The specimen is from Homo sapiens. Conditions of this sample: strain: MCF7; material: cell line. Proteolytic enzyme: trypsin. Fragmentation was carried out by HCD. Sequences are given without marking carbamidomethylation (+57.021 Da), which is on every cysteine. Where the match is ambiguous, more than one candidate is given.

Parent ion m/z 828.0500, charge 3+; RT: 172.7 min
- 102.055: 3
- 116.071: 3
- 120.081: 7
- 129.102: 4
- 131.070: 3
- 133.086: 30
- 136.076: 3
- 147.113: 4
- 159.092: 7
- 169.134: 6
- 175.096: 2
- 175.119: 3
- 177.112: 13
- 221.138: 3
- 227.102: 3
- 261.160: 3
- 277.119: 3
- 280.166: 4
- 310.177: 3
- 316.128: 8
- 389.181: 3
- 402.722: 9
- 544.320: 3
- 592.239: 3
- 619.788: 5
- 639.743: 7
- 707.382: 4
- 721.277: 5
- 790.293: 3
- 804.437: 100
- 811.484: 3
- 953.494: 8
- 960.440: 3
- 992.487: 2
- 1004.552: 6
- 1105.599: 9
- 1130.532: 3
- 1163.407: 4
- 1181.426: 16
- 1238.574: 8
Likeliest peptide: WEFEESEEDPVTSIPYQLQR
Estimated confidence: very high
Not ruled out: none
Molecular formula: C111H160N26O39 | Theoretical neutral mass: 2481.1336 Da | Mass error: -2.2 ppm | Share of listed intensity explained: 62% | Cleavages seen: 10 of 19 | Source protein: Ubiquitin carboxyl-terminal hydrolase 47 (USP47, Q96K76) | Protein positions: 219-238 | Precursor neutral mass: 2481.128 Da | Order taken from the database: W1-E2, F3-E4, S6-D9, P10-V11, S13-I14, Q17-Q19
Annotated peaks: 102.06 imm. E, 120.08 imm. F, 136.08 imm. Y, 159.09 imm. W, 175.12 y1, 277.12 internal EF, 316.13 b2, 389.18 internal PYQ, 402.72 y6²⁺, 544.32 y4, 592.24 b4, 707.38 y5, 721.28 b5, 804.44 y6, 1004.55 y8, 1105.60 y9, 1163.41 b9-H2O, 1181.43 b9